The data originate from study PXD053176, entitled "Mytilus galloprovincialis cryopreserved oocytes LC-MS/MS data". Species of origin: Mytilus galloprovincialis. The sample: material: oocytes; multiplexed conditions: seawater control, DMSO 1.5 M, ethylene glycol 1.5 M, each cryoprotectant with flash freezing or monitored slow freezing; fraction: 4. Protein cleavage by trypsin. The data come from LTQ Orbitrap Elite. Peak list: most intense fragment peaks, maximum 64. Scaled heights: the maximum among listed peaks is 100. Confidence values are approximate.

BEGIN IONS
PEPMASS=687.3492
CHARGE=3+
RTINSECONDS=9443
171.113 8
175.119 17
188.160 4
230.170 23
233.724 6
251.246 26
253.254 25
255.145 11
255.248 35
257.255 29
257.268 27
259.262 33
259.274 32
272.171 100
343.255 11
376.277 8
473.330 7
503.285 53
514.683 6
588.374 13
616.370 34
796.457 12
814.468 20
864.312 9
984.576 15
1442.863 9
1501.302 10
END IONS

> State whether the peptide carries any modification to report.
Yes (a TMT 6/10/11-plex tag on the N-terminus, carbamidomethylation on C2 and carbamidomethylation on C13).

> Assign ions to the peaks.
y2+: 272.171
b2+: 503.285
b3+: 616.370
whole tag: 230.170
b5+: 814.468
y1+: 175.119
b7+: 984.576
a3+: 588.374
b5-H2O+: 796.457
b1+: 343.255
y2-NH3+: 255.145
y7+: 864.312
internal IG: 171.113

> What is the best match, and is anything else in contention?
(+229.16)-LC(+57.02)IPTIGIVDSDC(+57.02)DPR
Match confidence: confident, 99%

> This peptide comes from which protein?
Small ribosomal subunit protein uS2m (MGAL_10B036326, A0A8B6HTW9), residues 227 to 242.

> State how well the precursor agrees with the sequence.
The theoretical value, m/z 687.3500, yields a relative error of -1.1 ppm.

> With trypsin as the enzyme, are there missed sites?
No site was missed.